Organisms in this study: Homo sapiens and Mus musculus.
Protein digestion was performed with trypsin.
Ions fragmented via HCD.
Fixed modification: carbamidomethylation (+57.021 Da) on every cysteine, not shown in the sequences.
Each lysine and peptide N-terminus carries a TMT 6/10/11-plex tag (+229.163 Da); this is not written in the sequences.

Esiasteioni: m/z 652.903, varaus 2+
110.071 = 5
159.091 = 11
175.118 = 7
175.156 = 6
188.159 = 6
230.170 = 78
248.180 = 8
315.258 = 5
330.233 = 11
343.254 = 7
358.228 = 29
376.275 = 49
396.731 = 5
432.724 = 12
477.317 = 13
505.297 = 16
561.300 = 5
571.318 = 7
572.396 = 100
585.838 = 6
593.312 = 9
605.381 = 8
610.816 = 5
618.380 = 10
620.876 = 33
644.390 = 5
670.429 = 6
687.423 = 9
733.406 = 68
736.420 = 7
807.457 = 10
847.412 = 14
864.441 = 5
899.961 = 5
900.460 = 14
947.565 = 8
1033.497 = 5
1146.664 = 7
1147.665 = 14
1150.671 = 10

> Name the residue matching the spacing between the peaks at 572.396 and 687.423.
Taking the difference yields 115.027, in agreement with aspartate (D), residue mass 115.027.

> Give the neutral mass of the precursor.
1303.791 Da [(m/z − 1.00728) × 2].

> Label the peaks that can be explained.
376.28 → y1
572.40 → y3
687.42 → y4
358.23 → b1
505.30 → b2
618.38 → b3
733.41 → b4
330.23 → a1
644.39 → p-NH3 2+
230.17 → cleaved tag

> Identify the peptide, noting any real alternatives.
QFLDPVK
Conf.: 0.98